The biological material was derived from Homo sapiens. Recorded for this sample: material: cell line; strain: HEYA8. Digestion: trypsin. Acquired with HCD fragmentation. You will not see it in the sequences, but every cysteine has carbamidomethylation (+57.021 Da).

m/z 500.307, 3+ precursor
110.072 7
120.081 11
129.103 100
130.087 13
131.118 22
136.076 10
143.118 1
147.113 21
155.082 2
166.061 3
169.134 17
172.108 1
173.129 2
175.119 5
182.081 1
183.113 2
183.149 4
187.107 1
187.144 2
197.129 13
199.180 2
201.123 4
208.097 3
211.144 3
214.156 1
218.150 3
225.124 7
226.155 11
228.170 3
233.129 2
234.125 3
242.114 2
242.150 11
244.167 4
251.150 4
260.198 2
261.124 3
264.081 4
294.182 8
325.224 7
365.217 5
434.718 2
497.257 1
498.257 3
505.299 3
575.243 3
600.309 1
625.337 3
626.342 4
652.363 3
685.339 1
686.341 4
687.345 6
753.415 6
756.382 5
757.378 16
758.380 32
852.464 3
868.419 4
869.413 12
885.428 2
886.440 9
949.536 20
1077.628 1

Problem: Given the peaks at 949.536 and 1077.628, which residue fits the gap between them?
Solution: Spacing 128.092 -> lysine (K), residue mass 128.095.

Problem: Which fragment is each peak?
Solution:
  147.113 y1
  260.198 y2
  505.299 y5
  652.363 y6
  753.415 y7
  949.536 y9
  1077.628 y10
  226.155 b2
  129.103 y1-H2O
  130.087 y1-NH3
  201.123 y4-NH3^2+
  325.224 int(KPV)
  120.081 imm F

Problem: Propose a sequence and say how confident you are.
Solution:
1. PKPVKPVTFSTGIK (prob. 98%)

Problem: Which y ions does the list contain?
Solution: y1, y2, y5, y6, y7, y9 and y10.

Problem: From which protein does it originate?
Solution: CDK-activating kinase assembly factor MAT1 (MNAT1, P51948), residues 215 to 228.